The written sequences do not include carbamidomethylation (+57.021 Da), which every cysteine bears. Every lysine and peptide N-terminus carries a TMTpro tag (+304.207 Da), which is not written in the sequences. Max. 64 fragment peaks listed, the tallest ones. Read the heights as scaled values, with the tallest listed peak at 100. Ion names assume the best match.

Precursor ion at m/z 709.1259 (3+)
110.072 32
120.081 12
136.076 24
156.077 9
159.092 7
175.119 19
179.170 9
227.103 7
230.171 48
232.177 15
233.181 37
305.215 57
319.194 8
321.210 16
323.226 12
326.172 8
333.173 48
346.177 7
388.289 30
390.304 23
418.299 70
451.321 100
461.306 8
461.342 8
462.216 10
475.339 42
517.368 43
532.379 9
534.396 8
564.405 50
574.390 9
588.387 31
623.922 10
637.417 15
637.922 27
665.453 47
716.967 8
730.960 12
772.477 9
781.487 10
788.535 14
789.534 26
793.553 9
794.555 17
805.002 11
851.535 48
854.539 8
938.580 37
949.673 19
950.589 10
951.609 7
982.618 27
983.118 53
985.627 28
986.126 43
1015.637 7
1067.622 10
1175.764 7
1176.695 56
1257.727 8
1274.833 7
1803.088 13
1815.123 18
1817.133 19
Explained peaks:
451.321,y1 +K
564.405,y2 +L
665.453,y3 +T
851.535,y4 +W
1176.695,y7 +PEV
805.002,y8^2 +K
854.539,y9^2 +V
418.299,b1 +L
517.368,b2 +V
949.673,b3 +K
475.339,b3^2
1175.764,b5 +PE
588.387,b5^2
1274.833,b6 +V
637.922,b6^2
730.960,b7^2 +W
781.487,b8^2 +T
772.477,b8-H2O^2
390.304,a1
227.103,int(PE)
326.172,int(PEV)
532.379,int(VK)
159.092,Imm-W
305.215,cleaved tag
Best candidate: LVKPEVWTLK
Posterior probability: 99%
Mods: only the fixed ones
Mass error: +3.1 ppm
Organism: Homo sapiens
Measured neutral mass: 2124.356 Da
Termini: one end was not made by the enzyme

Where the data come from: Sample species: Homo sapiens. The sample: material: cells; health: childhood B cell precursor acute lymphoblastic leukemia; extract: soluble protein after heat treatment; fraction: 55. The digest was prepared with trypsin. The instrument in this experiment was Q Exactive HF; ions were fragmented by HCD.